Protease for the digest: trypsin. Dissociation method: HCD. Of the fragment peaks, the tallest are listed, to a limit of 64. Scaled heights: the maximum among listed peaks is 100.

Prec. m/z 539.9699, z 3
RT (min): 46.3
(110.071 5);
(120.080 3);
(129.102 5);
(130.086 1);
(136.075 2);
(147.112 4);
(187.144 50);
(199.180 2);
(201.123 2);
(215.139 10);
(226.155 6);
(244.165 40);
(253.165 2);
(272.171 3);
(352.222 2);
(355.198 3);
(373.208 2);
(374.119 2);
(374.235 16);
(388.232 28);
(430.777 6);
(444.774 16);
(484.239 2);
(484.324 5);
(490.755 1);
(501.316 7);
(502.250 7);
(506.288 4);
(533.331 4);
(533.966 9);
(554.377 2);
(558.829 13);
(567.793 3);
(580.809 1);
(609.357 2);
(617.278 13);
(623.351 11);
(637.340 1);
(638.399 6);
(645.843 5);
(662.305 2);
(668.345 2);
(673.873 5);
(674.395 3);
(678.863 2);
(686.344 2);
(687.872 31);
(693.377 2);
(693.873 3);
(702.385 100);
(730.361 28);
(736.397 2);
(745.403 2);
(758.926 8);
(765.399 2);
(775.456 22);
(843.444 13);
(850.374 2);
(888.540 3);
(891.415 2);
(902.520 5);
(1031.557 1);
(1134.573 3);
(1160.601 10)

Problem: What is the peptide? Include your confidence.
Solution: TILRPGHLLDEEPK (very strong)

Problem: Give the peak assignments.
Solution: 110.071 = immonium H | 129.102 = y1-H2O | 130.086 = y1-NH3 | 147.112 = y1 | 187.144 = a2 | 215.139 = b2 | 226.155 = y2-H2O | 244.165 = y2 | 355.198 = y3-H2O | 373.208 = y3 | 374.119 = int DEE | 388.232 = b7(2+) | 444.774 = b8(2+) | 484.239 = y4-H2O | 484.324 = b4 | 490.755 = y8(2+) | 501.316 = b9(2+) | 502.250 = y4 | 506.288 = y13(3+) | 533.966 = p-H2O(3+) | 558.829 = b10(2+) | 567.793 = y10(2+) | 617.278 = y5 | 623.351 = b11(2+) | 638.399 = b6 | 645.843 = y11(2+) | 678.863 = b12-H2O(2+) | 687.872 = b12(2+) | 693.377 = y12-H2O(2+) | 693.873 = y12-NH3(2+) | 702.385 = y12(2+) | 730.361 = y6 | 736.397 = b13(2+) | 758.926 = y13(2+) | 775.456 = b7 | 843.444 = y7 | 888.540 = b8 | 1134.573 = y10